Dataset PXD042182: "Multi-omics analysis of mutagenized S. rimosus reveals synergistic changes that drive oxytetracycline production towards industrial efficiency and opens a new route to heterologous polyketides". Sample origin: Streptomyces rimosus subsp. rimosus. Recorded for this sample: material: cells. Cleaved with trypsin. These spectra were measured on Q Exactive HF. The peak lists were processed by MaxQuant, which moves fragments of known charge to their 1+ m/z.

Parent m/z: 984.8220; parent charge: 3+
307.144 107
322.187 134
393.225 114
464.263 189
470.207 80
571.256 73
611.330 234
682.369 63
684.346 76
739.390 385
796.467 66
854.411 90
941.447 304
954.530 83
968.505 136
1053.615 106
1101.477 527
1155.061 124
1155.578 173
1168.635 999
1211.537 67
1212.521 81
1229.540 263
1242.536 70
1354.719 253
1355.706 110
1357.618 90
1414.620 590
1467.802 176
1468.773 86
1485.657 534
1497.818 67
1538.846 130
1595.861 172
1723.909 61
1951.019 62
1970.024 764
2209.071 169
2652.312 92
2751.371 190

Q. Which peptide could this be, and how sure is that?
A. TVGVRPSVTGVDWLAGQQC[+57.0215]SDGAFAAFR (confidence 99%)

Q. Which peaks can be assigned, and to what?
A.
322.187,y2+
393.225,y3+
464.263,y4+
611.330,y5+
682.369,y6+
739.390,y7+
796.467,b8+
854.411,y8+
941.447,y9+
954.530,b10+
1053.615,b11+
1101.477,y10+
1168.635,b12+
1211.537,y11-H2O+
1212.521,y11-NH3+
1229.540,y11+
1354.719,b13+
1357.618,y12+
1414.620,y13+
1467.802,b14+
1485.657,y14+
1538.846,b15+
1595.861,b16+
1723.909,b17+

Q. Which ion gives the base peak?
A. m/z 1168.635 is assigned as b12+, that is, the first 12 residues (TVGVRPSVTGVD), charge 1+.

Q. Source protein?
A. Prenyltransferase and squalene oxidase repeat protein (SRIMR7_28680, A0ABY3ZCE7), residues 86 to 113.